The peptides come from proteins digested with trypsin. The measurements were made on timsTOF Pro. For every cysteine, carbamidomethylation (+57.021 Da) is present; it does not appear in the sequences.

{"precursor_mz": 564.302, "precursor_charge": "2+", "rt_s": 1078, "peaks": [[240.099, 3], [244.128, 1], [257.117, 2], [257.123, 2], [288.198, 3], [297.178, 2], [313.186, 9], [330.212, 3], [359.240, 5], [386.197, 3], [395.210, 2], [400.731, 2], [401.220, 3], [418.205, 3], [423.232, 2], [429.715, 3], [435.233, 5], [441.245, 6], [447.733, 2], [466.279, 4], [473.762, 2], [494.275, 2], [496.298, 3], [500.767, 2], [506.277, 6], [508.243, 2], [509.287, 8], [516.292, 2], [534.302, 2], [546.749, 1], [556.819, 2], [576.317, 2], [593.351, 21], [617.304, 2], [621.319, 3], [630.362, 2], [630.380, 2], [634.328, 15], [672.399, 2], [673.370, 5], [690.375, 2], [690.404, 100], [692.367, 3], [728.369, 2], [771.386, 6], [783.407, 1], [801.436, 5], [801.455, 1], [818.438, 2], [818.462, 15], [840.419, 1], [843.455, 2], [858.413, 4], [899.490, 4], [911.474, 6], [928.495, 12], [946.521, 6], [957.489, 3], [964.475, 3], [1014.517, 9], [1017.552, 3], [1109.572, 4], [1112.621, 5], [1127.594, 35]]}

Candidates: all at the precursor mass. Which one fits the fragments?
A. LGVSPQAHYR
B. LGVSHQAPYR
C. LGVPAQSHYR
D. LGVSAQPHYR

Answer: B

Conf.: very strong
Peaks accounted for:
y3 435.233
y4 506.277
y5 634.328
y6 771.386
y6^2 386.197
y7 858.413
y7^2 429.715
y8 957.489
y9 1014.517
b5 494.275
y3-NH3 418.205
y5-NH3 617.304
y7-H2O 840.419
a5 466.279
parent 1127.594